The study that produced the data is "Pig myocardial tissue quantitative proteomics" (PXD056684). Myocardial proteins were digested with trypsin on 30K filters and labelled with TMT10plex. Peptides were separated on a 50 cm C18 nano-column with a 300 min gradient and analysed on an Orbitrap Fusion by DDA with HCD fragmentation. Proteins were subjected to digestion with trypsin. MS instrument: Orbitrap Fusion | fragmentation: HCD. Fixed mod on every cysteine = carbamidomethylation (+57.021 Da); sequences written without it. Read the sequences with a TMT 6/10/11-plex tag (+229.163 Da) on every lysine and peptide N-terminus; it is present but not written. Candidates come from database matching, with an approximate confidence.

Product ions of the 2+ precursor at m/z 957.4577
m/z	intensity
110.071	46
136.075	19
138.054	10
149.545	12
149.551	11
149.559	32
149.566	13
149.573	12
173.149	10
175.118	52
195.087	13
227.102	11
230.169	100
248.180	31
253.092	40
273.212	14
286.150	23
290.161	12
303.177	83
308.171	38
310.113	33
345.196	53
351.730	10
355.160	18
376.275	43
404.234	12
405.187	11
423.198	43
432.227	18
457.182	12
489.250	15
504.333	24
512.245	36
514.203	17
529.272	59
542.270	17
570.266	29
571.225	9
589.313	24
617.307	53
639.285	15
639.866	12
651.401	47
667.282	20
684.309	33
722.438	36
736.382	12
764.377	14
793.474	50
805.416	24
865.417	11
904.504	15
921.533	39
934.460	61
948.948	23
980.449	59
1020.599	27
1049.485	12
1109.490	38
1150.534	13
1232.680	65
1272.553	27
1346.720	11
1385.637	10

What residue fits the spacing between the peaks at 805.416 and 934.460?
Gap 129.044: glutamate (E), residue mass 129.043.

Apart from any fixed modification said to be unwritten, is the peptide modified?
No.

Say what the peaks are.
immonium Y = 136.075, y1 = 175.118, internal PE = 227.102, cleaved tag = 230.169, y2-NH3 = 286.150, y2 = 303.177, b1 = 345.196, internal PEQ = 355.160, a2 = 404.234, b2 = 432.227, b3 = 489.250, y4-NH3 = 512.245, y4 = 529.272, a4 = 589.313, b4 = 617.307, a5 = 736.382, b5 = 764.377, y6 = 805.416, b6 = 865.417, y7 = 934.460, prec-NH3++ = 948.948, b7 = 980.449, y8 = 1049.485, b8 = 1109.490, y9 = 1150.534, b9 = 1272.553, b10 = 1385.637

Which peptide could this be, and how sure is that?
* DSGQFTDEYLPEQR - 99%

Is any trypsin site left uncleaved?
It has none.

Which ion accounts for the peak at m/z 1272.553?
The peak at m/z 1272.553 is the ion b9, which here means the first 9 residues (DSGQFTDEY), charge 1+.